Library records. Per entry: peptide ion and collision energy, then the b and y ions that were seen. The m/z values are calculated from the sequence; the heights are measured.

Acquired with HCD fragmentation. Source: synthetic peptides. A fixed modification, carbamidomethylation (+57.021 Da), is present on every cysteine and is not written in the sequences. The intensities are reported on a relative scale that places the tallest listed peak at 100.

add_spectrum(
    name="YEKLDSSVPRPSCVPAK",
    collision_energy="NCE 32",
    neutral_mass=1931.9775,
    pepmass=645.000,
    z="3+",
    x=np.array([147.11,218.15,293.11,315.20,414.27,421.21,506.27,534.29,555.81,588.31,599.32,642.84,649.32,700.35,736.35,756.90,760.36,809.90,820.94,885.46,1011.54]),
    y=np.array([38,6,28,60,4,11,7,17,4,6,8,42,7,75,6,100,15,14,62,12,10]),
    annotation=["y1","y2","b2","y3","y4","b3","y9++","b4","y10++","b10++","y11++","y12++","b5","y13++","b6","y14++","b13++","b14++","y15++","y16++","y9"]
)

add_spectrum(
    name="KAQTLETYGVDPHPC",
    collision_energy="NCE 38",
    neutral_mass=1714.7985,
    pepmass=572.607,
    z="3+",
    x=np.array([110.07,179.05,200.14,276.10,328.20,386.71,413.16,429.25,510.21,542.33,625.24,671.37,724.31,772.42,781.33,944.39,992.50]),
    y=np.array([10,16,3,100,5,1,9,8,47,12,5,12,2,12,14,3,3]),
    annotation=["Imm-H","y1","b2","y2","b3","b7++","y3","b4","y4","b5","y5","b6","y6","b7","y7","y8","b9"]
)

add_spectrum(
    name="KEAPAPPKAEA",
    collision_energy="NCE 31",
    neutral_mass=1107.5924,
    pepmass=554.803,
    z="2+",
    x=np.array([258.14,329.18,390.72,497.27,510.28,515.28,594.32,612.34,683.37,691.38,780.43,819.47,851.46,980.50]),
    y=np.array([9,30,6,24,12,10,16,100,10,8,41,11,29,15]),
    annotation=["b2","b3","y8++","b5","b10++","y5","b6","y6","y7","b7","y8","b8","y9","y10"]
)

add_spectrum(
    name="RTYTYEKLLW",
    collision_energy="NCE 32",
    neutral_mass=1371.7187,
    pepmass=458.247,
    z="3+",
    x=np.array([205.10,258.16,318.18,421.22,522.27,528.28,559.36,584.82,685.33,688.40,814.37,942.47]),
    y=np.array([100,19,14,78,98,44,17,14,52,16,81,33]),
    annotation=["y1","b2","y2","b3","b4","b8++","y4","b9++","b5","y5","b6","b7"]
)

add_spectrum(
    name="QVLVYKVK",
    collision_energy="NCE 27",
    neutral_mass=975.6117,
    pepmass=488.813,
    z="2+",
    x=np.array([147.11,228.13,246.18,318.71,341.22,374.28,375.25,415.76,424.78,440.29,537.34,636.41,749.49,830.51,848.56]),
    y=np.array([27,41,20,7,11,23,26,2,3,3,100,56,99,4,7]),
    annotation=["y1","b2","y2","y5++","b3","y3","y6++","b7++","y7++","b4","y4","y5","y6","b7","y7"]
)

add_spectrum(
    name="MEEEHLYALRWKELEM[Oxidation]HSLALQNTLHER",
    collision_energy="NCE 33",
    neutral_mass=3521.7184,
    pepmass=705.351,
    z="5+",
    x=np.array([175.12,221.11,261.09,277.66,304.16,328.18,385.20,390.13,441.22,449.23,505.77,519.18,522.60,541.29,554.30,597.83,603.31,641.35,646.32,653.32,655.35,656.23,709.88,769.40,777.03,783.40,793.89,814.72,838.40,858.41,876.10,897.45,918.78,918.81,979.48,1010.54,1081.57]),
    y=np.array([31,23,43,9,21,10,12,14,100,8,9,5,6,18,63,14,5,19,6,7,37,10,8,52,17,6,11,9,31,8,15,38,8,8,8,13,16]),
    annotation=["y1","y3++","b2","y4++","y2","y5++","y6++","b3","y3","y7++","y8++","b4","y13+++","y9++","y4","y10++","y15+++","y11++","y16+++","b15+++","y5","b5","y12++","y6","b18+++","y13++","b12++","b19+++","b20+++","b13++","b21+++","y7","b22+++","y22+++","b15++","y8","y9"]
)

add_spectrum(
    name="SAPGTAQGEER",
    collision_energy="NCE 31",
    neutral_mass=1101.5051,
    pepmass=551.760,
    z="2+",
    x=np.array([159.08,175.12,256.13,304.16,313.15,424.20,433.20,472.73,490.23,508.24,618.28,689.32,790.37,847.39,944.44]),
    y=np.array([2,2,4,2,1,1,1,100,6,1,5,6,5,9,7]),
    annotation=["b2","y1","b3","y2","b4","y8++","y3","y9++","y4","y10++","y5","y6","y7","y8","y9"]
)

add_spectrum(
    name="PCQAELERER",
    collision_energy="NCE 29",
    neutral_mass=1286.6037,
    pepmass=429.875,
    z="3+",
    x=np.array([175.12,230.63,258.09,351.70,386.15,416.22,451.74,457.19,460.26,492.73,515.77,557.25,586.23,595.78]),
    y=np.array([8,2,8,6,2,3,9,1,1,1,36,1,2,100]),
    annotation=["y1","y3++","b2","y5++","b3","y6++","y7++","b4","y3","b8++","y8++","b9++","b5","y9++"]
)

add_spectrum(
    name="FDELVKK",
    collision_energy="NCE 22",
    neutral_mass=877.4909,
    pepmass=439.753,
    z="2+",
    x=np.array([147.11,263.10,275.21,308.71,366.22,374.28,392.15,487.36,505.23,604.30,616.40,731.43]),
    y=np.array([29,84,24,11,12,22,30,32,21,14,100,79]),
    annotation=["y1","b2","y2","y5++","y6++","y3","b3","y4","b4","b5","y5","y6"]
)

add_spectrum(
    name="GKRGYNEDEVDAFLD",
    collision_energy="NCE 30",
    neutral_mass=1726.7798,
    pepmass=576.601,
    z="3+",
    x=np.array([134.04,247.13,342.22,394.20,460.71,525.24,562.31,574.77,632.28,667.80,676.35,741.34,797.88,805.40,920.42,1049.46,1148.53,1263.56,1334.60]),
    y=np.array([19,30,1,1,4,14,1,13,54,100,2,48,3,2,3,4,2,2,5]),
    annotation=["y1","y2","b3","y3","b8++","b9++","b5","b10++","b11++","b12++","b6","b13++","b14++","b7","b8","b9","b10","b11","b12"]
)

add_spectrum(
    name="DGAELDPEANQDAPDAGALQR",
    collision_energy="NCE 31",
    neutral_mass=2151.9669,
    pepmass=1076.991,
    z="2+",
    x=np.array([173.06,175.12,244.09,303.18,373.14,416.26,486.22,601.25,615.36,776.87,827.44,898.47,1013.50,1255.60,1326.64,1552.73,1667.76]),
    y=np.array([14,12,26,13,41,15,30,38,65,32,100,68,20,34,29,99,19]),
    annotation=["b2","y1","b3","y2","b4","y3","b5","b6","y6","y15++","y8","y9","y10","y12","y13","y15","y16"]
)